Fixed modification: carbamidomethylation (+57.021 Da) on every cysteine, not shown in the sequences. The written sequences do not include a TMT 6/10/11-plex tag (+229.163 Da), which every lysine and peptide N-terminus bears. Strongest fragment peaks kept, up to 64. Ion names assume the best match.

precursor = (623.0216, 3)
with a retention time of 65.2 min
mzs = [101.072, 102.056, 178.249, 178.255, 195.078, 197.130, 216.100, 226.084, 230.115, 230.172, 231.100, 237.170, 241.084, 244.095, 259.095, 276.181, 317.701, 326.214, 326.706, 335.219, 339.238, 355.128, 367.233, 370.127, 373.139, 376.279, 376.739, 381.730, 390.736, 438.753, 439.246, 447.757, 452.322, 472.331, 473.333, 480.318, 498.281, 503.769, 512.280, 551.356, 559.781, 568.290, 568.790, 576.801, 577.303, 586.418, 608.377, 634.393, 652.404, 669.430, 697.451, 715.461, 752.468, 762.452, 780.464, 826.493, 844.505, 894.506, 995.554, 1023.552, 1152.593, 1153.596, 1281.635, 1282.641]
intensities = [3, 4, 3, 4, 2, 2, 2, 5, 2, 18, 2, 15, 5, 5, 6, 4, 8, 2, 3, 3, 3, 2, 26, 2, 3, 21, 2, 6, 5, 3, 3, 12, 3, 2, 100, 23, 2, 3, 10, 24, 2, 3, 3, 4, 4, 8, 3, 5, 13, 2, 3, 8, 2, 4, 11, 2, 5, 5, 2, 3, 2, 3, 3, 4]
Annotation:
ion	m/z
y(1)	376.279
y(2)	473.333
y(2)^2	237.170
y(3)	586.418
y(4)	715.461
y(5)	844.505
b(1)	367.233
b(2)	480.318
b(3)	551.356
b(3)^2	276.181
b(4)	652.404
b(4)^2	326.706
b(5)	780.464
b(5)^2	390.736
b(6)	894.506
b(6)^2	447.757
b(7)	1023.552
b(7)^2	512.280
b(8)	1152.593
b(8)^2	576.801
b(9)	1281.635
y(4)-H2O	697.451
y(5)-H2O	826.493
b(4)-H2O	634.393
b(4)-H2O^2	317.701
b(5)-H2O	762.452
b(5)-H2O^2	381.730
b(6)-H2O^2	438.753
b(6)-NH3^2	439.246
b(7)-NH3^2	503.769
b(8)-NH3^2	568.290
a(1)	339.238
a(2)	452.322
a(5)	752.468
a(7)	995.554
int(NE-CO)	216.100
int(NE-H2O)	226.084
int(TQ)	230.115
int(EE-CO)	231.100
int(EE-H2O)	241.084
int(NE)	244.095
int(EE)	259.095
int(NEE-H2O)	355.128
int(NEE)	373.139
Imm-Q	101.072
Imm-E	102.056
whole tag	230.172
b(8)-NH3^2 13C	568.790
b(8)^2 13C	577.303
b(8) 13C	1153.596
b(9) 13C	1282.641
ID: HIATQNEEELPK
Chance of being right: 0.99
Not ruled out: none found
Modifications: only the fixed ones
Theoretical neutral mass: 1866.0253 Da
Mass error: +9.5 ppm
Matched intensity: 93%
From protein: SnoaL-like domain-containing protein (Dhaf_1132, B8FZW8)
Precursor neutral mass: 1866.043 Da
Cleavage: one end was not made by the enzyme

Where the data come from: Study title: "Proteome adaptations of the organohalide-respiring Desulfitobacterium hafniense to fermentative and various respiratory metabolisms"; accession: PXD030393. organism=Desulfitobacterium hafniense DCB-2. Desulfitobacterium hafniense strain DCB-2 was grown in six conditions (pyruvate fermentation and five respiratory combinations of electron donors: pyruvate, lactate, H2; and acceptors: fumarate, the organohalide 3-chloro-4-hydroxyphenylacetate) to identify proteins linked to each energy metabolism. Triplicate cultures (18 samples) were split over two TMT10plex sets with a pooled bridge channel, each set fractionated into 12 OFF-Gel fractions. Sample conditions: strain: DCB-2; material: cells; extract: OFF-Gel peptide fraction; fraction: 03. Proteolysis: trypsin. Instrument = Orbitrap Fusion Lumos; fragmentation = HCD.